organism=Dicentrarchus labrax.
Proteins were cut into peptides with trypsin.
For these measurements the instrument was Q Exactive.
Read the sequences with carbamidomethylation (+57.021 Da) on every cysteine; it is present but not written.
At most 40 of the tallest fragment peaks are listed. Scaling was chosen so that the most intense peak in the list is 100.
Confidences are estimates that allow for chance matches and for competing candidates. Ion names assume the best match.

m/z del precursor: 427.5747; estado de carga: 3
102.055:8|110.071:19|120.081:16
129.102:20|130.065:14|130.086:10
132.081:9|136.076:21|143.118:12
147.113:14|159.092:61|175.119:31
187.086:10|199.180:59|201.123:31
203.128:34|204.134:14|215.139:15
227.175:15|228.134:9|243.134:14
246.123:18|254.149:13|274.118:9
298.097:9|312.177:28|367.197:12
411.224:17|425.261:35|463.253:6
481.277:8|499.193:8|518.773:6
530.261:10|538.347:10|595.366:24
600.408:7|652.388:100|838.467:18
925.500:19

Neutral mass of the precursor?
Subtract 1.00728 from the m/z and multiply the result by 3: 1279.702 Da.

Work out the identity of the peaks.
102.055 is immonium E, 110.071 is immonium H, 159.092 is immonium W, 175.119 is y(1), 199.180 is a(2), 215.139 is internal LE-28, 227.175 is b(2), 228.134 is internal GGI, 243.134 is internal LE, 246.123 is internal SW-28, 274.118 is internal SW, 312.177 is y(2), 411.224 is y(7)-17^2, 425.261 is y(3), 463.253 is y(8)^2, 518.773 is y(9)-18^2, 538.347 is y(4), 595.366 is y(5), 652.388 is y(6), 838.467 is y(7), 925.500 is y(8)

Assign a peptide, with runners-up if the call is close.
ILESWGGILHR [0.99]

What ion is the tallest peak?
The ion observed at m/z 652.388 is y(6). It represents the last 6 residues (GGILHR), charge 1+.

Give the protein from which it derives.
Rab-GAP TBC domain-containing protein (rabgap1l, A0A8C4HNZ1), residues 475 to 485.

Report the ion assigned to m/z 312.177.
The ion observed at m/z 312.177 is y(2). It represents the last 2 residues (HR), charge 1+.

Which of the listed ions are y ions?
y1, y2, y3, y4, y5, y6, y7 and y8.